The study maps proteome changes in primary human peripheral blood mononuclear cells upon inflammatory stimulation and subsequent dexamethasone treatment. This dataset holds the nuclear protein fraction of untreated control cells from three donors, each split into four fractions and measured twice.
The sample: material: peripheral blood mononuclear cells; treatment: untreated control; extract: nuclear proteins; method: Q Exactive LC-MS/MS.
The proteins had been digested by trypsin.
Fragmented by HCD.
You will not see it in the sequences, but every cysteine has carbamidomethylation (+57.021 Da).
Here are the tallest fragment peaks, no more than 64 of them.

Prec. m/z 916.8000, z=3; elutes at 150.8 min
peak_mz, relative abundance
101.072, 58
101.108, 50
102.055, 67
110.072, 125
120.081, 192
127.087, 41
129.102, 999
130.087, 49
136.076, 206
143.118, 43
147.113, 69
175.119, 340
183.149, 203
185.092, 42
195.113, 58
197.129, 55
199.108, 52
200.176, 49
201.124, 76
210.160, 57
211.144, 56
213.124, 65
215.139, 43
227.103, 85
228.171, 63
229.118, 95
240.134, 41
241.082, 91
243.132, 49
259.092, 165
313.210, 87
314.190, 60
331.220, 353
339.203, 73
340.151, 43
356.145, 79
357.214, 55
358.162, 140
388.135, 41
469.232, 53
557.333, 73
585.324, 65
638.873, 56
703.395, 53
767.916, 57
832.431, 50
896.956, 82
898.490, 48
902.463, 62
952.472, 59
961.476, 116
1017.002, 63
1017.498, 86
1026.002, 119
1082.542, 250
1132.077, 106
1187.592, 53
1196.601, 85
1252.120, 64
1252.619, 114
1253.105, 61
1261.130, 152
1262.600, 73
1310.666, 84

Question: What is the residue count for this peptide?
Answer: The peptide is 22 residues long.

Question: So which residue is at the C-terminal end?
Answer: The residue is arginine (R).

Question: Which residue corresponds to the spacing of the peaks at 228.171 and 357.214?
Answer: The two peaks differ by 129.043; this matches glutamate (E), residue mass 129.043.

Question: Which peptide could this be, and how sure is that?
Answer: KVEEVLEEEEEEYVVEKVLDRR (0.99)

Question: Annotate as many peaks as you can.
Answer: y1 = 175.12, y2 = 331.22, y10 2+ = 638.87, y11 2+ = 703.40, y12 2+ = 767.92, y13 2+ = 832.43, y14 2+ = 896.96, y15 2+ = 961.48, y16 2+ = 1026.00, y17 2+ = 1082.54, y18 2+ = 1132.08, y19 2+ = 1196.60, y20 2+ = 1261.13, y21 2+ = 1310.67, b2 = 228.17, b3 = 357.21, b5 = 585.32, y2-H2O = 313.21, y15-H2O 2+ = 952.47, y16-H2O 2+ = 1017.00, y19-H2O 2+ = 1187.59, y20-H2O 2+ = 1252.12, b2-H2O = 210.16, b2-NH3 = 211.14, b3-H2O = 339.20, b4-NH3 = 469.23, a1 = 101.11, a2 = 200.18, a5 = 557.33, internal VE-CO = 201.12, internal LE-CO = 215.14, internal VE = 229.12, internal EE-H2O = 241.08, internal LE = 243.13, internal EE = 259.09, internal VEE-H2O = 340.15, internal VEE = 358.16, internal EEE = 388.14, imm E = 102.06, imm Y = 136.08, y16-H2O 2+ isotope = 1017.50, y20-H2O 2+ isotope = 1252.62

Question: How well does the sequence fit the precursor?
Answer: Against the calculated m/z of 916.8028, the error is -3.0 ppm.

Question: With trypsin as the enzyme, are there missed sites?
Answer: 3: after K1, K17 and R21.